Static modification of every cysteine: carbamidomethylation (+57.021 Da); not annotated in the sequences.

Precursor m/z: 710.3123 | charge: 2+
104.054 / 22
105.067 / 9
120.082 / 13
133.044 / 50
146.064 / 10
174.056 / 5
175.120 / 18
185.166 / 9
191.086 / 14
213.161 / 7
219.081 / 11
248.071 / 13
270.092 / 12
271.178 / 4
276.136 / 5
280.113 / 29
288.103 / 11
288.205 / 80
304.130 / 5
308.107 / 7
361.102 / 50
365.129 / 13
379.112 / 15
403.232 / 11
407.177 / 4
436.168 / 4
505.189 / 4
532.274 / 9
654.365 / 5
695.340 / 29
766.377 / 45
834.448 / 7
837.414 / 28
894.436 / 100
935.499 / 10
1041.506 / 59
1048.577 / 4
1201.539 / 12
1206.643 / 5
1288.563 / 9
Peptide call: MSCFGAAYEDLR (confidence 0.99)
Modified residues: only the fixed ones | Theoretical neutral mass: 1418.5959 Da | Mass error: +10.0 ppm | Explained intensity: 86% | Cleavages seen: 11 of 11 | From protein: Nucleoprotein (NP, A0A6G9JWQ2) | Position in protein: 387-398 | Protein's organism: Influenza B | Neutral mass: 1418.610 Da | Order not fixed by the main ion series: none
Peaks accounted for:
  175.12 y1
  288.21 y2
  403.23 y3
  532.27 y4
  695.34 y5
  766.38 y6
  837.41 y7
  894.44 y8
  1041.51 y9
  1201.54 y10
  1288.56 y11
  219.08 b2
  379.11 b3
  271.18 y2-NH3
  361.10 b3-H2O
  191.09 a2
  248.07 int(SC)
  276.14 int(FGA)
  280.11 int(CF-CO)
  308.11 int(CF)
  365.13 int(CFG)
  436.17 int(CFGA)
  104.05 imm. M
  120.08 imm. F
  133.04 imm. C(cam)

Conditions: Species listed for the study: Influenza B virus and Influenza B virus (B/Yamanashi/61/2008). Sample conditions: strain: B/Yamanashi/61/2008; extract: in-gel tryptic digest. The digestion used trypsin. Which instrument? Q Exactive.